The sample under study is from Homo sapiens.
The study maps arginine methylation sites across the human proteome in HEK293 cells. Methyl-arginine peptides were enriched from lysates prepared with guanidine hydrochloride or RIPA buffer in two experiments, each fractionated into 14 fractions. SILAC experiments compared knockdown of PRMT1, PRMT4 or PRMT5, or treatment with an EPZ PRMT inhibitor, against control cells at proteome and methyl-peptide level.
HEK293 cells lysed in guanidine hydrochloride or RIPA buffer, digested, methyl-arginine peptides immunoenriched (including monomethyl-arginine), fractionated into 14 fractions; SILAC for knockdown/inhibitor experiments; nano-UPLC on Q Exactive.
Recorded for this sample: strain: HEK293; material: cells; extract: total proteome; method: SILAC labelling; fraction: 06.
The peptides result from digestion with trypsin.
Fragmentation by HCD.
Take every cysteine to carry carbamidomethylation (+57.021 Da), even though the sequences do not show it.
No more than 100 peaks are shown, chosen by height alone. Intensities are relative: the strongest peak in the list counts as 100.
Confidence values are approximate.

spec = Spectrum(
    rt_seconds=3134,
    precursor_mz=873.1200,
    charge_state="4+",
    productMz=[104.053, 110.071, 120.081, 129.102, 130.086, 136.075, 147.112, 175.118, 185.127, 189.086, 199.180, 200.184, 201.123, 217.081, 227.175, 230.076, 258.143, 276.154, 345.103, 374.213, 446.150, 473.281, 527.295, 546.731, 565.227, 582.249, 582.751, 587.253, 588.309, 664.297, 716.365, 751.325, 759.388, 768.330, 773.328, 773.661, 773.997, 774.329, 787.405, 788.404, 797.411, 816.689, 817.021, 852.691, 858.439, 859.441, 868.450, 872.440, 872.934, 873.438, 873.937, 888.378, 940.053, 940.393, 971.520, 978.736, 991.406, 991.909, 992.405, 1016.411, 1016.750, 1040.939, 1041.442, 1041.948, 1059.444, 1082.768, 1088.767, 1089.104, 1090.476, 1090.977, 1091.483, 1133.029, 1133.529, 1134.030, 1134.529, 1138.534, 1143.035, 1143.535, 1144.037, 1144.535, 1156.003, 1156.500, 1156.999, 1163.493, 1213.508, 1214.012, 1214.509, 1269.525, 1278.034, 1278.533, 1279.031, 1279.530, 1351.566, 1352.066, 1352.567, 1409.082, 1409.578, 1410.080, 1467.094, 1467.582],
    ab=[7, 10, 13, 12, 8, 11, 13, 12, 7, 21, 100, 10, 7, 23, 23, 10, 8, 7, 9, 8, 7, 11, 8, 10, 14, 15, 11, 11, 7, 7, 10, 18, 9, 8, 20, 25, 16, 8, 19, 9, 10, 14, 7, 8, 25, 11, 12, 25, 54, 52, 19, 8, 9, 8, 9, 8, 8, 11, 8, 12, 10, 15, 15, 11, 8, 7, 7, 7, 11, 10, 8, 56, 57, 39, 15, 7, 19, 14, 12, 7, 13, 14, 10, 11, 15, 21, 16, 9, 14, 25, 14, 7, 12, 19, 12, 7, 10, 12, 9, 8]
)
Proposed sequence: LISENDDFEDMVVTREDYEENGHSVCEEK picked at isotope +1 (0.65); else LISEN(deam)DDFEDMVVTREDYEENGHSVCEEK (0.25)
Protein: Actin-related protein 6 (ACTR6, Q9GZN1) | Position in protein: 365-393
Fragment matches (first sequence): 104.053 (imm M); 110.071 (imm H); 120.081 (imm F); 129.102 (y_1-H2O); 130.086 (y_1-NH3); 136.075 (imm Y); 147.112 (y_1); 199.180 (a_2); 200.184 (a_2 13C); 227.175 (b_2); 258.143 (y_2-H2O); 276.154 (y_2); 345.103 (NDD internal); 446.150 (SEND internal); 565.227 (y_4); 664.297 (y_5); 751.325 (y_6); 888.378 (y_7); 991.406 (y_16++); 991.909 (y_16++ 13C); 992.405 (y_16++ 13C2); 1040.939 (y_17++); 1041.442 (y_17++ 13C); 1041.948 (y_17++ 13C2); 1059.444 (y_9); 1090.476 (y_18++); 1090.977 (y_18++ 13C); 1091.483 (y_18++ 13C2); 1156.003 (y_19++); 1156.500 (y_19++ 13C); 1156.999 (y_19++ 13C2); 1163.493 (precursor+++); 1213.508 (y_20++); 1214.012 (y_20++ 13C); 1214.509 (y_20++ 13C2); 1278.034 (y_21++); 1278.533 (y_21++ 13C); 1279.031 (y_21++ 13C2); 1279.530 (y_21++ 13C3); 1351.566 (y_22++); 1352.066 (y_22++ 13C); 1352.567 (y_22++ 13C2); 1409.082 (y_23++); 1409.578 (y_23++ 13C); 1410.080 (y_23++ 13C2)